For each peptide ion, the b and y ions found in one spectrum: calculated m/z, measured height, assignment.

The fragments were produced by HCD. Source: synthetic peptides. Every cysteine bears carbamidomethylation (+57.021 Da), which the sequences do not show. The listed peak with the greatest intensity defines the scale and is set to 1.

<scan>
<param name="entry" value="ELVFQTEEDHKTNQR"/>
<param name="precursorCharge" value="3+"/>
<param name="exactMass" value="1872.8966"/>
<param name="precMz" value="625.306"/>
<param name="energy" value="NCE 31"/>
<m_z>175.119 243.134 303.178 342.202 392.215 417.220 449.728 489.271 514.249 518.268 578.771 629.295 646.363 693.324 766.858 783.422 816.392 872.934 898.449 1027.492 1156.534 1257.582</m_z>
<i>0.07 0.32 0.02 0.06 0.14 0.04 0.05 0.01 0.07 0.14 0.12 0.61 0.10 0.34 1.00 0.17 0.43 0.01 0.05 0.05 0.04 0.07</i>
<assignment>"y1" "b2" "y2" "b3" "y6²⁺" "y3" "y7²⁺" "b4" "y8²⁺" "y4" "y9²⁺" "y10²⁺" "y5" "y11²⁺" "y12²⁺" "y6" "y13²⁺" "y14²⁺" "y7" "y8" "y9" "y10"</assignment>
</scan>

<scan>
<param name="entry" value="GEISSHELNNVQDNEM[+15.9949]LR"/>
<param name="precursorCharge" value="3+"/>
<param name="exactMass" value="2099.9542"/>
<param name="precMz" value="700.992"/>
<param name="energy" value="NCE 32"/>
<m_z>175.119 187.071 288.203 300.155 387.187 435.238 461.208 484.228 510.743 541.249 564.281 590.783 611.278 678.324 712.326 740.321 793.351 814.378 853.405 901.410 921.409 957.952 967.448 1020.478 1022.474 1081.491 1134.521 1180.559 1308.618</m_z>
<i>0.15 0.26 0.09 0.07 0.03 0.10 0.05 0.05 0.03 0.16 0.10 0.09 0.08 0.27 0.08 0.18 0.64 0.02 0.20 0.02 1.00 0.01 0.33 0.09 0.02 0.58 0.01 0.11 0.01</i>
<assignment>"y1" "b2" "y2" "b3" "b4" "y3" "y7²⁺" "b9²⁺" "y8²⁺" "b10²⁺" "y4" "b11²⁺" "b6" "y5" "b13²⁺" "b7" "y6" "y13²⁺" "b8" "y15²⁺" "y7" "y16²⁺" "b9" "y8" "y17²⁺" "b10" "y9" "b11" "b12"</assignment>
</scan>

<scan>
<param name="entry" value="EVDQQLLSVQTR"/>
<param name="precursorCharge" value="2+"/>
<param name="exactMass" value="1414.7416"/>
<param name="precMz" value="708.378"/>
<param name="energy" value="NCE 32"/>
<m_z>175.119 229.118 276.167 344.145 404.225 472.204 503.294 590.326 600.262 703.410 713.346 816.494 944.552 1072.611 1187.638</m_z>
<i>0.10 0.11 0.12 0.04 0.26 0.05 0.23 1.00 0.08 0.99 0.04 0.73 0.41 0.10 0.22</i>
<assignment>"y1" "b2" "y2" "b3" "y3" "b4" "y4" "y5" "b5" "y6" "b6" "y7" "y8" "y9" "y10"</assignment>
</scan>

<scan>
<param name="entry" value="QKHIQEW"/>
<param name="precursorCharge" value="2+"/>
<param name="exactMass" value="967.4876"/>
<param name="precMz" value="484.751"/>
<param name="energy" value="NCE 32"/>
<m_z>205.097 257.161 334.140 356.674 382.706 394.220 462.198 507.304 635.362 712.341 764.405 840.436</m_z>
<i>1.00 0.07 0.07 0.04 0.05 0.13 0.05 0.15 0.09 0.14 0.15 0.04</i>
<assignment>"y1" "b2" "y2" "y5²⁺" "b6²⁺" "b3" "y3" "b4" "b5" "y5" "b6" "y6"</assignment>
</scan>

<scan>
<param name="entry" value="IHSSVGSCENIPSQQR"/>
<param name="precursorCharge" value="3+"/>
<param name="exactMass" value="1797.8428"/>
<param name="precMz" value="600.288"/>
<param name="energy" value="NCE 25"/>
<m_z>251.150 303.178 308.164 364.706 479.208 518.268 524.283 536.230 581.304 592.772 615.321 668.336 728.405 828.367 842.448 957.409 971.490 1071.452 1184.536</m_z>
<i>0.03 0.01 0.29 0.02 0.03 0.05 0.03 0.23 0.02 0.17 1.00 0.03 0.03 0.03 0.03 0.04 0.01 0.19 0.09</i>
<assignment>"b2" "y2" "y5²⁺" "y6²⁺" "b9²⁺" "y4" "b5" "b10²⁺" "b6" "b11²⁺" "y5" "b7" "y6" "b8" "y7" "b9" "y8" "b10" "b11"</assignment>
</scan>

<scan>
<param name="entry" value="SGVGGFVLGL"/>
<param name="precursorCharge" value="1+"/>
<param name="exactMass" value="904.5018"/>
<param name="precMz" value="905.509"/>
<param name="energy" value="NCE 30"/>
<m_z>132.102 189.123 244.129 301.151 302.207 358.172 401.276 505.241 604.309 717.393 774.414</m_z>
<i>0.08 0.07 0.08 0.07 0.14 0.19 0.07 1.00 0.60 0.19 0.07</i>
<assignment>"y1" "y2" "b3" "b4" "y3" "b5" "y4" "b6" "b7" "b8" "b9"</assignment>
</scan>

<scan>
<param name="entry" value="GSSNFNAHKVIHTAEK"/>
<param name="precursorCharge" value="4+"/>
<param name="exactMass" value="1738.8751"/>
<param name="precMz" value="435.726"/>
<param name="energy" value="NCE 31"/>
<m_z>145.061 147.113 224.624 276.155 293.153 347.193 349.695 354.873 378.552 399.229 416.567 448.240 463.277 465.237 465.589 503.604 531.806 532.615 567.325 585.299 624.346 697.881 698.383 754.902 797.452 925.547 1062.605</m_z>
<i>0.57 0.61 0.03 0.23 0.26 0.30 0.12 0.05 0.07 0.06 0.17 0.74 0.22 0.03 0.45 0.22 0.45 0.18 0.46 0.54 0.68 0.87 1.00 0.17 0.36 0.26 0.05</i>
<assignment>"b2" "y1" "y4²⁺" "y2" "y5²⁺" "y3" "y6²⁺" "y9³⁺" "y10³⁺" "y7²⁺" "y11³⁺" "y4" "y8²⁺" "b13³⁺" "y12³⁺" "y13³⁺" "y9²⁺" "y14³⁺" "y10²⁺" "y5" "y11²⁺" "y12²⁺" "y6" "y13²⁺" "y7" "y8" "y9"</assignment>
</scan>

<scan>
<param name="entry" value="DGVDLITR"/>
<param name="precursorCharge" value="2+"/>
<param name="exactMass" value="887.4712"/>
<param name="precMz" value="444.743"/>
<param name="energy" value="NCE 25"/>
<m_z>173.056 175.119 272.124 276.167 358.719 387.151 389.251 500.235 502.335 617.362 716.430 773.452</m_z>
<i>0.10 0.06 0.15 0.10 0.02 0.07 0.23 0.03 0.21 1.00 0.07 0.01</i>
<assignment>"b2" "y1" "b3" "y2" "y6²⁺" "b4" "y3" "b5" "y4" "y5" "y6" "y7"</assignment>
</scan>

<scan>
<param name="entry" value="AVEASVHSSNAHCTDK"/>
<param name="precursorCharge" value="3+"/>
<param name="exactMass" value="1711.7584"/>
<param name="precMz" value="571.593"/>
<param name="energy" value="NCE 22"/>
<m_z>171.113 300.155 371.193 510.214 578.744 628.278 671.794 707.312 771.834 783.834 821.368</m_z>
<i>0.20 0.04 0.02 0.01 0.05 0.04 0.12 0.23 1.00 0.03 0.02</i>
<assignment>"b2" "b3" "b4" "y9²⁺" "y10²⁺" "y11²⁺" "y12²⁺" "y13²⁺" "y14²⁺" "b15²⁺" "y15²⁺"</assignment>
</scan>

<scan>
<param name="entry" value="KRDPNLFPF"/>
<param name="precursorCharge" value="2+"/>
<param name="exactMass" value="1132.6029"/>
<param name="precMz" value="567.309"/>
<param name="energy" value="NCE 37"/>
<m_z>166.086 263.139 285.203 306.167 362.709 400.230 410.207 436.243 611.326 724.410 871.478</m_z>
<i>0.03 1.00 0.03 0.01 0.03 0.12 0.04 0.02 0.10 0.15 0.35</i>
<assignment>"y1" "y2" "b2" "b5²⁺" "b6²⁺" "b3" "y3" "b7²⁺" "b5" "b6" "b7"</assignment>
</scan>

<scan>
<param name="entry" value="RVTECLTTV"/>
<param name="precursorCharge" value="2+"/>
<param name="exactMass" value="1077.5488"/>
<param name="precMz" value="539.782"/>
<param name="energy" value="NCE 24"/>
<m_z>118.086 219.134 256.177 320.182 323.652 380.195 430.718 481.242 486.267 646.298 759.382 860.429 961.477</m_z>
<i>0.14 0.90 0.02 0.12 0.04 0.05 0.23 0.04 0.07 0.21 0.56 1.00 0.32</i>
<assignment>"y1" "y2" "b2" "y3" "b5²⁺" "b6²⁺" "b7²⁺" "b8²⁺" "b4" "b5" "b6" "b7" "b8"</assignment>
</scan>

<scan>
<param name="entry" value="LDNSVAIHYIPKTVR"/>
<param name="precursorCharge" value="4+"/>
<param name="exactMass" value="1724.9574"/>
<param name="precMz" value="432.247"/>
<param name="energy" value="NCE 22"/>
<m_z>229.118 300.695 338.535 375.235 376.229 399.908 430.193 432.931 438.769 461.942 499.956 507.298 538.298 563.840 599.359 600.383 648.893 692.409 876.530</m_z>
<i>0.33 0.08 0.06 0.06 0.06 0.06 0.04 0.08 0.06 0.15 0.67 0.25 1.00 0.19 0.73 0.27 0.33 0.42 0.06</i>
<assignment>"b2" "y5²⁺" "y8³⁺" "y3" "y9³⁺" "y10³⁺" "b4" "y11³⁺" "y7²⁺" "y12³⁺" "y13³⁺" "y8²⁺" "y14³⁺" "y9²⁺" "y10²⁺" "y5" "y11²⁺" "y12²⁺" "y7"</assignment>
</scan>

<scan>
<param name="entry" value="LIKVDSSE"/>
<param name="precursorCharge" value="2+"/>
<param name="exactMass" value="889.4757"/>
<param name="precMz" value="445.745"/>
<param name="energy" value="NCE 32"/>
<m_z>148.060 227.175 235.092 322.124 355.270 437.151 454.339 536.220 569.366 656.398 664.315 743.430 777.399</m_z>
<i>0.71 0.12 0.27 0.03 0.02 0.04 0.08 0.04 0.05 0.09 1.00 0.03 0.30</i>
<assignment>"y1" "b2" "y2" "y3" "b3" "y4" "b4" "y5" "b5" "b6" "y6" "b7" "y7"</assignment>
</scan>